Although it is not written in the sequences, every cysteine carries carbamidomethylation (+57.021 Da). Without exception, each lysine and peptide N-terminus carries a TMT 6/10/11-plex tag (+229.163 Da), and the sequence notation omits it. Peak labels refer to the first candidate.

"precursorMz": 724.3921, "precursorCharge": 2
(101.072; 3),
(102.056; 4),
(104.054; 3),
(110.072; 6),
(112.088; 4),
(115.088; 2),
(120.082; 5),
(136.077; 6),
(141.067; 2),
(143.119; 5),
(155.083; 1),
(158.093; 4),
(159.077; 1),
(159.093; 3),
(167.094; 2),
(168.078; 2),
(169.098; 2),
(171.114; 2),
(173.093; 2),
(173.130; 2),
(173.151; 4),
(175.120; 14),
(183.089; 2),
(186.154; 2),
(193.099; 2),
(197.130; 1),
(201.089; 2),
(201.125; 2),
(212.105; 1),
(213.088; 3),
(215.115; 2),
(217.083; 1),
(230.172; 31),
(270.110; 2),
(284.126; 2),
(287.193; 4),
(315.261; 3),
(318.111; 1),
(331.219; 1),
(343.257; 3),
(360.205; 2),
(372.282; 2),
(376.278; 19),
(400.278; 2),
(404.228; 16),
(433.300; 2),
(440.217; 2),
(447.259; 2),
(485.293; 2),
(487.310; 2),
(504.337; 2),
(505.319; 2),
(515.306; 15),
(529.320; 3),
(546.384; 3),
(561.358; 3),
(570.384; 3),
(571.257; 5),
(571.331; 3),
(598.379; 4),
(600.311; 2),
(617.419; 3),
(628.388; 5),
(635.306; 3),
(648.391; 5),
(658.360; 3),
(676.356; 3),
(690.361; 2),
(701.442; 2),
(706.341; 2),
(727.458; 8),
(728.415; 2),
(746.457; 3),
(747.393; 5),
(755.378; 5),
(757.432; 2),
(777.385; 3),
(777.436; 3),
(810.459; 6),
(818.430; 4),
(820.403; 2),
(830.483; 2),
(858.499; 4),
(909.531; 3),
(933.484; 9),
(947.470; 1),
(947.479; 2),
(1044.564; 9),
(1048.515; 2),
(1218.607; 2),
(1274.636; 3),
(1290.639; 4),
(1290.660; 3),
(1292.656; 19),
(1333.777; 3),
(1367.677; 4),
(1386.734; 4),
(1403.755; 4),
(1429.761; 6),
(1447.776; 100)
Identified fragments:
- y1, 175.12
- y4, 404.23
- y8, 820.40
- y9, 933.48
- y10, 1048.52
- b1, 287.19
- b2, 400.28
- b3, 515.31
- b4, 628.39
- b5, 727.46
- b6, 858.50
- b8, 1044.56
- y1-NH3, 158.09
- y2-NH3, 215.12
- a2, 372.28
- a3, 487.31
- Imm-M, 104.05
- Imm-R-NH3, 112.09
- tag ion, 230.17
Shortlist: {"GIDIVMADTAGR": "near certain, 99%"}
Modified residues: only the fixed ones
Mass error: -0.5 ppm
Intensity explained: 28%
Cleavages seen: 8 of 11
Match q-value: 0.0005
Organism: Cupriavidus necator

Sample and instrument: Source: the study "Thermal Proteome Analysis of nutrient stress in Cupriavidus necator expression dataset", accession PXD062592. The sample comes from Cupriavidus necator H16. The digest was prepared with trypsin. Instrument = Q Exactive. Charge deconvolution was applied to those fragments whose charge was readable.